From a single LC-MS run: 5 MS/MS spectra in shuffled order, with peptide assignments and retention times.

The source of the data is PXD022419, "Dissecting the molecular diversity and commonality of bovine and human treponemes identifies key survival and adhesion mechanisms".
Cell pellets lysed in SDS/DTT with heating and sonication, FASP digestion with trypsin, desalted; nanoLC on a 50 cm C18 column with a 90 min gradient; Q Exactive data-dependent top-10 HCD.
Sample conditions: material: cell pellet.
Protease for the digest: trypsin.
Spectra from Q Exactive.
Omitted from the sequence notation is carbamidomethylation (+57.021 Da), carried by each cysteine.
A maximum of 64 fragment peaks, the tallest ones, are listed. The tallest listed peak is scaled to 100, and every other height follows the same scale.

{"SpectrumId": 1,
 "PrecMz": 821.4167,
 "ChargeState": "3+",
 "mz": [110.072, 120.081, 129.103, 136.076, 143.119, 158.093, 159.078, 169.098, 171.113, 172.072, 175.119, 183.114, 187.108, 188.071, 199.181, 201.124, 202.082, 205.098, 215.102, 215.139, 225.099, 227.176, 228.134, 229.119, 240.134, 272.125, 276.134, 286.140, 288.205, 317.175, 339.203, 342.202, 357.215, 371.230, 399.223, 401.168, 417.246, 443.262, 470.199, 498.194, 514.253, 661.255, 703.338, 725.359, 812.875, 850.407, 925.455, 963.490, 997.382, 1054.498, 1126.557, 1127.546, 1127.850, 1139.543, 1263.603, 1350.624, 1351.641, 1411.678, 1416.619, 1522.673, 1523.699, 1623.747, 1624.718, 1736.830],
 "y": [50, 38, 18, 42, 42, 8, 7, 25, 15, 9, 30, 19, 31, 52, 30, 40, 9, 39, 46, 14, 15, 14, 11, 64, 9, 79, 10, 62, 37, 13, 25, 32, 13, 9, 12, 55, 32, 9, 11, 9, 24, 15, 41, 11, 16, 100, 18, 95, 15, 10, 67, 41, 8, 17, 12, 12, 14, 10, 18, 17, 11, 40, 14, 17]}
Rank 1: VDGIDIIITGDSHYLFGNDELR
Estimated confidence: 0.99
Peaks accounted for: 110.072 is H immonium, 120.081 is F immonium, 136.076 is Y immonium, 143.119 is internal GI-CO, 158.093 is y1-NH3, 159.078 is internal TG, 171.113 is internal GI, 172.072 is internal GN, 175.119 is y1, 187.108 is a2, 199.181 is internal II-CO, 201.124 is internal ID-CO, 205.098 is internal FG, 215.102 is b2, 215.139 is internal IT, 225.099 is internal SH, 227.176 is internal II, 229.119 is internal ID, 272.125 is b3, 286.140 is internal DGI, 288.205 is y2, 342.202 is internal IDI, 399.223 is internal GIDI, 401.168 is internal DGID, 417.246 is y3, 514.253 is y4-H2O, 703.338 is y6, 850.407 is y7, 925.455 is y16^2, 963.490 is y8, 1126.557 is y9, 1263.603 is y10, 1350.624 is y11, 1522.673 is y13, 1623.747 is y14, 1736.830 is y15
Retention time: 73.6 min

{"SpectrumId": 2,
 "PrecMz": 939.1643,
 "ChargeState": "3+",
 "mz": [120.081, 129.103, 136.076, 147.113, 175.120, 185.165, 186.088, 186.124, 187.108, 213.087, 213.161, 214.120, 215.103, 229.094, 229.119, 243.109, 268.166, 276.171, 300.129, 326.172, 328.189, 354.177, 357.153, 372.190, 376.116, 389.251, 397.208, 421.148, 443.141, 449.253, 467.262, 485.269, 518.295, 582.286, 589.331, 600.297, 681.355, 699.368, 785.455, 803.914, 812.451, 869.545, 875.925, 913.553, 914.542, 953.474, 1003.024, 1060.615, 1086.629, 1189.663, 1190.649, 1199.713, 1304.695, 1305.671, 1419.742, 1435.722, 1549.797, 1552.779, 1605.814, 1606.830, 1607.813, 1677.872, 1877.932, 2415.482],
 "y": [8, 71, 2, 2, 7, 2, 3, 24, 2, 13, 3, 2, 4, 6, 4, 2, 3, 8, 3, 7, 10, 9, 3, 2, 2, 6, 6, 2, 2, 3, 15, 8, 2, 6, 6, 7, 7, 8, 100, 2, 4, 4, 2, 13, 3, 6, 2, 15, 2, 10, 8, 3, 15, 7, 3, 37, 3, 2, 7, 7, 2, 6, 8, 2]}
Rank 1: EGGKIDVLVNNAGIMDEFKPVAEITR
Estimated confidence: 0.99
Peaks accounted for: 120.081 is F immonium, 175.120 is y1, 185.165 is internal VL-CO, 186.088 is internal NA, 186.124 is y3-H2O^2, 187.108 is internal DV-CO, 213.161 is internal VL, 214.120 is internal VN, 215.103 is internal DV, 229.094 is internal NN, 229.119 is internal ID, 243.109 is internal NAG, 268.166 is internal PVA, 276.171 is y2, 300.129 is internal NNA, 328.189 is internal IDV, 354.177 is b4-H2O, 357.153 is internal NNAG, 372.190 is b4, 376.116 is internal MDE, 389.251 is y3, 397.208 is internal PVAE, 467.262 is b5-H2O, 485.269 is b5, 518.295 is y4, 582.286 is b6-H2O, 589.331 is y5, 600.297 is b6, 681.355 is b7-H2O, 699.368 is b7, 785.455 is y7, 812.451 is b8, 913.553 is y8, 1060.615 is y9, 1189.663 is y10, 1304.695 is y11, 1435.722 is y12, 1605.814 is y14, 1606.830 is y14 13C
Retention time: 64.7 min

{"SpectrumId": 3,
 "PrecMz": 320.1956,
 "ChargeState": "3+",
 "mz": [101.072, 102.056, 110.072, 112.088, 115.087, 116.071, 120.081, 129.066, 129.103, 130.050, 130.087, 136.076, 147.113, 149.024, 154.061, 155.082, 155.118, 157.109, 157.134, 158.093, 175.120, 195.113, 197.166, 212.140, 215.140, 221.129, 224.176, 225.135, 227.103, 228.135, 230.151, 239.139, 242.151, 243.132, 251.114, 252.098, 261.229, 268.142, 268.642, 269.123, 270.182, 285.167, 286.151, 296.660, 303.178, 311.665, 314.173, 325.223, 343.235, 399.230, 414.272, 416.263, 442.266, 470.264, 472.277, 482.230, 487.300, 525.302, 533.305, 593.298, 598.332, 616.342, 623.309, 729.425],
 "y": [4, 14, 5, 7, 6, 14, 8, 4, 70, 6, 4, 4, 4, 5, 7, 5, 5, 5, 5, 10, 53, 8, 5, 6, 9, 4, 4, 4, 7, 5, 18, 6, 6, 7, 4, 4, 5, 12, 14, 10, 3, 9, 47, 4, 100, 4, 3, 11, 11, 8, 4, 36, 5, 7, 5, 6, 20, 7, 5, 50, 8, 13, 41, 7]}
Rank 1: TKIEALQR
Estimated confidence: 0.99
Peaks accounted for: 101.072 is Q immonium, 102.056 is E immonium, 112.088 is R-NH3 immonium, 157.109 is y1-H2O, 158.093 is y1-NH3, 175.120 is y1, 212.140 is b2-H2O, 215.140 is internal IE-CO, 230.151 is b2, 242.151 is internal LQ, 243.132 is internal IE, 285.167 is y2-H2O, 286.151 is y2-NH3, 303.178 is y2, 314.173 is internal IEA, 325.223 is b3-H2O, 343.235 is b3, 416.263 is y3, 442.266 is internal KIEA, 472.277 is b4, 487.300 is y4, 525.302 is b5-H2O, 598.332 is y5-H2O, 616.342 is y5, 729.425 is y6
Retention time: 22.0 min

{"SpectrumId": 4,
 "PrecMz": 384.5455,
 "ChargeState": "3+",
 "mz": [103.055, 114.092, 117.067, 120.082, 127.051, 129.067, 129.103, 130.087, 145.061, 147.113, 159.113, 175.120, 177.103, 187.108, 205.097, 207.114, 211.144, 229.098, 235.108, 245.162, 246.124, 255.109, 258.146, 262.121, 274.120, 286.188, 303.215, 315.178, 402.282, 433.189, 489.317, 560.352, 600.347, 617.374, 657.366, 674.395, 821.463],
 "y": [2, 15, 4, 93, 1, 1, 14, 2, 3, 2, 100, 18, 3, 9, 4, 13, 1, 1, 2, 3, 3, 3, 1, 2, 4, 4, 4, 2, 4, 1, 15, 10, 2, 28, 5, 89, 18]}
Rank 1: SVGSFGGASVKR
Estimated confidence: 0.99
Peaks accounted for: 117.067 is internal GS-CO, 120.082 is F immonium, 127.051 is internal GS-H2O, 129.067 is internal GA, 145.061 is internal GS, 159.113 is a2, 175.120 is y1, 177.103 is internal FG-CO, 187.108 is b2, 205.097 is internal FG, 207.114 is internal SF-CO, 235.108 is internal SF, 245.162 is y4^2, 258.146 is internal ASV, 262.121 is internal FGG, 286.188 is y2-NH3, 303.215 is y2, 402.282 is y3, 489.317 is y4, 560.352 is y5, 600.347 is y6-NH3, 617.374 is y6, 657.366 is y7-NH3, 674.395 is y7, 821.463 is y8
Retention time: 24.2 min

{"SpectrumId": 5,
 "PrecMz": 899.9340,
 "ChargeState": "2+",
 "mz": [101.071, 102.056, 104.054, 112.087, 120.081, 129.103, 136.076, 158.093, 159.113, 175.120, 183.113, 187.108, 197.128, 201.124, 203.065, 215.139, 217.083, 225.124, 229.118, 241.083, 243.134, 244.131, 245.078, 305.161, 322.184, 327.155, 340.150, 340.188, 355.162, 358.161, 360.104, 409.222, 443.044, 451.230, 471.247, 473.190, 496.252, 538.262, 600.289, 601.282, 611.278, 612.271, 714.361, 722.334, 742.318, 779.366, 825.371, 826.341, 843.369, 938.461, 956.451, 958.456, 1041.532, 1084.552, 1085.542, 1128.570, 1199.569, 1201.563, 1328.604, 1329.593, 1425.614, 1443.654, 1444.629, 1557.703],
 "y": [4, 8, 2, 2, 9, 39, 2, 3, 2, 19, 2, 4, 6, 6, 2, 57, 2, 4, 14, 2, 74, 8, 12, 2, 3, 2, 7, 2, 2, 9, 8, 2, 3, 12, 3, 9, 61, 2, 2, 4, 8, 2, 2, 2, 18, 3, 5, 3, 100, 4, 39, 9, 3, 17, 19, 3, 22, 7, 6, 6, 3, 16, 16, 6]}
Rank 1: LEIDEDKITMDSSFR
Estimated confidence: 0.99
Peaks accounted for: 102.056 is E immonium, 104.054 is M immonium, 112.087 is R-NH3 immonium, 120.081 is F immonium, 158.093 is y1-NH3, 175.120 is y1, 201.124 is internal ID-CO, 203.065 is internal DS, 215.139 is a2, 217.083 is internal DE-CO, 225.124 is b2-H2O, 229.118 is internal ID, 243.134 is b2, 244.131 is internal DK, 245.078 is internal DE, 305.161 is y2-NH3, 322.184 is y2, 340.150 is internal EID-H2O, 358.161 is internal EID, 360.104 is internal DED, 409.222 is y3, 471.247 is b4, 473.190 is internal IDED, 496.252 is y4, 600.289 is b5, 611.278 is y5, 722.334 is y12^2, 742.318 is y6, 825.371 is y7-H2O, 826.341 is y7-NH3, 843.369 is y7, 956.451 is y8, 1084.552 is y9, 1199.569 is y10, 1328.604 is y11, 1425.614 is y12-H2O, 1443.654 is y12
Retention time: 51.2 min